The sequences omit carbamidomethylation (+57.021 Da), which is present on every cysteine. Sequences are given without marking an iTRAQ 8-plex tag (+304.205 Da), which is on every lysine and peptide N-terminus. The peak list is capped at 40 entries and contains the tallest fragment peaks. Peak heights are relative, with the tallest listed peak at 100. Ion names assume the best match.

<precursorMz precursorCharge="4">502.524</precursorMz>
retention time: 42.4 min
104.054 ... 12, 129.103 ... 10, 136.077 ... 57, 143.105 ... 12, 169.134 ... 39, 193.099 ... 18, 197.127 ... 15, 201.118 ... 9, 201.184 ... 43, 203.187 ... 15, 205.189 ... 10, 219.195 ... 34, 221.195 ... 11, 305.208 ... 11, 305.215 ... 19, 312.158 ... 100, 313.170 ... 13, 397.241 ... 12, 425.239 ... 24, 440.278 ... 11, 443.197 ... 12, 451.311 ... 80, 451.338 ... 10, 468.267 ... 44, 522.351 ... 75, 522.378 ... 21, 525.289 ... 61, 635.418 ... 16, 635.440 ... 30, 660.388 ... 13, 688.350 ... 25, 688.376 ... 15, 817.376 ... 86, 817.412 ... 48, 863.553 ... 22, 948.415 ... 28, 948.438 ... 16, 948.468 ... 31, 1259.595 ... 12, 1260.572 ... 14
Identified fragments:
451.31  y1+
522.35  y2+
635.44  y3+
863.55  y5+
660.39  y9++
468.27  b1+
525.29  b2+
688.35  b3+
817.41  b4+
948.44  b5+
1259.60  b8+
440.28  a1+
169.13  internal-PV-CO
197.13  internal-PV
425.24  internal-PVDI
443.20  internal-MPVD
104.05  M immonium
136.08  Y immonium
305.21  cleaved tag
Peptide call: YGYEMPVDILAK
Posterior probability: 99%
Share of listed intensity explained: 54%
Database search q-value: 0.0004
Protein's organism: Arachis hypogaea
Order not fixed by the main ion series: P6-V7

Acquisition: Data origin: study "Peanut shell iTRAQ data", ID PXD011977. The biological source of the sample is Arachis hypogaea. Conditions of this sample: run type: fraction series; material: shell; extract: high-pH reversed-phase peptide fraction; itraq channels: mixed treatment conditions. Digestion enzyme: trypsin. Tandem mass spectra were obtained on TripleTOF 5600.